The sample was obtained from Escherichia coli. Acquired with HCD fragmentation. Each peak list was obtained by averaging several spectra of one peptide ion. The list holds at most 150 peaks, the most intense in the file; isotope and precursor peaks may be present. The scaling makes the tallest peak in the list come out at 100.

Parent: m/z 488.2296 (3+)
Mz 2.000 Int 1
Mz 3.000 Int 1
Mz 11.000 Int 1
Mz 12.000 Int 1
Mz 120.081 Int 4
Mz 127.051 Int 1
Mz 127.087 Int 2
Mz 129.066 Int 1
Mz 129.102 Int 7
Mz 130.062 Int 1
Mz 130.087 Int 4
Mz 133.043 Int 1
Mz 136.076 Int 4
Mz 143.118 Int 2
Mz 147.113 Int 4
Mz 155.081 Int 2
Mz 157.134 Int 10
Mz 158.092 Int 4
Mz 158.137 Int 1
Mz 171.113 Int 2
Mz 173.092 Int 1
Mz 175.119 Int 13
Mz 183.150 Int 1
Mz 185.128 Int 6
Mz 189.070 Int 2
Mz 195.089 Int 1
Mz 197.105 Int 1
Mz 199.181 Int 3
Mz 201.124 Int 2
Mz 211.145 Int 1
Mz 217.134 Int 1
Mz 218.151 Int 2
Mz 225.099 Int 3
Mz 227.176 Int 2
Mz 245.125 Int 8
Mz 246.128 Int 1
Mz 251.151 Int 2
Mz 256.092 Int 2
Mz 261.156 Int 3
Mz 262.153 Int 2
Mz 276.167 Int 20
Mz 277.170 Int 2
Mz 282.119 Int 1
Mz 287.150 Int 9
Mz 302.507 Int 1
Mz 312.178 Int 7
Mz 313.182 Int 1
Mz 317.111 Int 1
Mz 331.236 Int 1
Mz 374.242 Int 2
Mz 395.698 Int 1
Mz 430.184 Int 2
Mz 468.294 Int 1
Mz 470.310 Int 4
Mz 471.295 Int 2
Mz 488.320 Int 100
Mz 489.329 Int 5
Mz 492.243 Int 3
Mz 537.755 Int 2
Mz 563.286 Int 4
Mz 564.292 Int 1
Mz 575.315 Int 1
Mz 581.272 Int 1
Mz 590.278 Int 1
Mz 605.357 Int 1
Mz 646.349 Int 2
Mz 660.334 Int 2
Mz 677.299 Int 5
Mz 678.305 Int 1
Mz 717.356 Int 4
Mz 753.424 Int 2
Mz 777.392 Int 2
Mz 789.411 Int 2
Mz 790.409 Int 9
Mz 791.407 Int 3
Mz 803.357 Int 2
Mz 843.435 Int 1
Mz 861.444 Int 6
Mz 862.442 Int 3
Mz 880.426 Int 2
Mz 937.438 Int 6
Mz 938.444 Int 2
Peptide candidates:
1. MGLSHGYGPATDTR (99%)
Modified residues: none; Calculated mass: 1461.6671 Da
Fragment ions: 175.119 y1, 276.167 y2, 492.243 y4, 563.286 y5, 660.334 y6, 717.356 y7, 880.426 y8, 937.438 y9, 537.755 y10^2, 581.272 y11^2, 189.070 b2, 803.357 b8, 158.092 y1-17, 282.119 SHG internal, 136.076 Y immonium, 277.170 y2 iso1, 564.292 y5 iso1, 938.444 y9 iso1